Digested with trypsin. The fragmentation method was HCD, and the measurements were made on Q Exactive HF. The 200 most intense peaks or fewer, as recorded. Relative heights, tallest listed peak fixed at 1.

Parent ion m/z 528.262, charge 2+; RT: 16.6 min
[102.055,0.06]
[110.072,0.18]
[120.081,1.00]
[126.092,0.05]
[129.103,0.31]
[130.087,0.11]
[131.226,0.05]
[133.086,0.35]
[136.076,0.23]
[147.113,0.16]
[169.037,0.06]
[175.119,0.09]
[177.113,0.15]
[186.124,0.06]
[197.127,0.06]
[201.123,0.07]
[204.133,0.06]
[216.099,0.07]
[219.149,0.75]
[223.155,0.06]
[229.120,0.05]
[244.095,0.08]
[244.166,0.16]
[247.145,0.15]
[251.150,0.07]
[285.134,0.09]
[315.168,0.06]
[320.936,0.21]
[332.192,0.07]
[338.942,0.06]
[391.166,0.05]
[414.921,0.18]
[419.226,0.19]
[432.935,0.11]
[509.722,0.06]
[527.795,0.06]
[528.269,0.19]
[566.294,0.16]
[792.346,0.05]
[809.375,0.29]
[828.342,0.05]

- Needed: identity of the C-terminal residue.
  That is lysine (K).

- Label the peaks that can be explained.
    147.113 y1 +K
  204.133 y2 +G
  332.192 y3 +Q
  419.226 y4 +S
  566.294 y5 +F
  809.375 y7 +NE
  247.145 b2 +FV
  129.103 y1-H2O
  130.087 y1-NH3
  186.124 y2-H2O
  315.168 y3-NH3
  792.346 y7-NH3
  219.149 a2
  216.099 internal-SQ
  244.095 internal-NE
  102.055 imm E
  120.081 imm F

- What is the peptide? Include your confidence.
  FVNEFSQGK (99%)

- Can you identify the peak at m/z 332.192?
  The peak at m/z 332.192 comes from y3, that is, the last 3 residues (QGK), charge 1+.

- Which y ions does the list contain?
  y1, y2, y3, y4, y5 and y7.

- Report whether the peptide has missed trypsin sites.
  None present.

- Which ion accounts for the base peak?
  It is imm F at m/z 120.081: the immonium ion of phenylalanine.